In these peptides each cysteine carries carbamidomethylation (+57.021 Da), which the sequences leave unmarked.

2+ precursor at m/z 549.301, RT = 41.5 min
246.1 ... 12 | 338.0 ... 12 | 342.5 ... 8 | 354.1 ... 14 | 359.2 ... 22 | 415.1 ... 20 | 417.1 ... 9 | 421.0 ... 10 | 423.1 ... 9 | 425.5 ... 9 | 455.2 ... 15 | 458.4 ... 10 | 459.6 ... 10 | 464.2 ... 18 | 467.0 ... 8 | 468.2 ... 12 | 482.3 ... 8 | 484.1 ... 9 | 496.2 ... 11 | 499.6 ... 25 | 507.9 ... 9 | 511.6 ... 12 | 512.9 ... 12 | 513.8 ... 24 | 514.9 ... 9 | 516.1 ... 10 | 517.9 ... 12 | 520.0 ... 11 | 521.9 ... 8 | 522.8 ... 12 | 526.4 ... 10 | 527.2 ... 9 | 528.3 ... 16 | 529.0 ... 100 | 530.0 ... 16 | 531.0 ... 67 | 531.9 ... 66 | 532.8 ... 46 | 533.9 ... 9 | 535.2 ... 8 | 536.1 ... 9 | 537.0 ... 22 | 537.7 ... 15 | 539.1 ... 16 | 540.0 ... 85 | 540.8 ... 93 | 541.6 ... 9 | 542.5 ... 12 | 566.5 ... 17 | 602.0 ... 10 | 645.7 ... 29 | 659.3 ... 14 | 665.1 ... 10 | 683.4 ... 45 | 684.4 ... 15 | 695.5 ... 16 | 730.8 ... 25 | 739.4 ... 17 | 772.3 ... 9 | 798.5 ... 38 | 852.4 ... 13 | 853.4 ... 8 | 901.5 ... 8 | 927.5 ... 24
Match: GLEDPQVLAR (very strong, 98%)
Mods: none | Formula: C47H80N14O16 | Calculated monoisotopic mass: 1096.5877 Da | Explained intensity: 25% | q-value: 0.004 | Measured neutral mass: 1096.587 Da | Order not shown by the fragments: G1-L2, P5-V7, A9-R10
Fragment ions:
mz,ion
246.1,y2
359.2,y3
683.4,y6
798.5,y7
927.5,y8
464.2,y8^2
415.1,b4
739.4,b7
852.4,b8
540.0,p-H2O^2
684.4,y6 M+1
853.4,b8 M+1

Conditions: Digestion of the proteins employed trypsin. For these spectra the fragmentation method was CID. Fragment masses are of low resolution, good to about 0.5 m/z.